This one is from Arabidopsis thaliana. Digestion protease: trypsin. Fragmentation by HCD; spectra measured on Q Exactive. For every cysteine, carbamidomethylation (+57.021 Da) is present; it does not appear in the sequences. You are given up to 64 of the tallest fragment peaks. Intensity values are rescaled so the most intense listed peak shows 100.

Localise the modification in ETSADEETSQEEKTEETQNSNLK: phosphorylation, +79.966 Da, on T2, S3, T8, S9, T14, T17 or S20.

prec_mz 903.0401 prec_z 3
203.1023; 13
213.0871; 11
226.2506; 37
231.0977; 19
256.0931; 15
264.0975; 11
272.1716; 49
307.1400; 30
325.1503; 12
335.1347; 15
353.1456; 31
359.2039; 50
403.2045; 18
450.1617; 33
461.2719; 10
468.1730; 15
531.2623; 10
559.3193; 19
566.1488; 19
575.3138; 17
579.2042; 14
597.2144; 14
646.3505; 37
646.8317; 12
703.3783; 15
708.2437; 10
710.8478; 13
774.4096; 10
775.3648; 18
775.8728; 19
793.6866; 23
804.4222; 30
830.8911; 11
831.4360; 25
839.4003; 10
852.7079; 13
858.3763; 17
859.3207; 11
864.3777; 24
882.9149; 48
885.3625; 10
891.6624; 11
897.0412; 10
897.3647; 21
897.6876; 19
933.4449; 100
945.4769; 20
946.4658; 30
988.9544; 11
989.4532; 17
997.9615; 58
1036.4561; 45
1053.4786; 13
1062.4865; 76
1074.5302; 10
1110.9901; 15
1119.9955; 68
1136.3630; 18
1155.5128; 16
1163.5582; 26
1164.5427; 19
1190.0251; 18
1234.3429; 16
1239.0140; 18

The site is S3, that is, ETS[+79.9663]ADEETSQEEKTEETQNSNLK. S3 fits b2 at 231.0977 and y21(2+) at 1239.0140; the alternative, T2, fails to. Compatible with y17(2+) at 997.9615, y19(2+) at 1119.9955 and y20(2+) at 1155.5128: S3. Not compatible: T8. y15(2+) at 882.9149, y17(2+) at 997.9615 and y19(2+) at 1119.9955 can be explained by S3 but not by S9.

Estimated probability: 0.98
Identified fragments: 203.10 -> a2, 213.09 -> b2-18, 231.10 -> b2, 461.27 -> y4, 566.15 -> b5-18, 575.31 -> y5, 703.38 -> y6, 710.85 -> y12(2+), 775.36 -> y13(2+), 775.87 -> y13(2+) isotope, 804.42 -> y7, 830.89 -> y14-17(2+), 839.40 -> y14(2+), 882.91 -> y15(2+), 897.04 -> precursor-18(3+), 897.36 -> precursor-17(3+), 988.95 -> y17-18(2+), 989.45 -> y17-17(2+), 997.96 -> y17(2+), 1053.48 -> y18-18(2+), 1110.99 -> y19-18(2+), 1120.00 -> y19(2+), 1155.51 -> y20(2+), 1163.56 -> y10, 1190.03 -> y21-98(2+), 1239.01 -> y21(2+)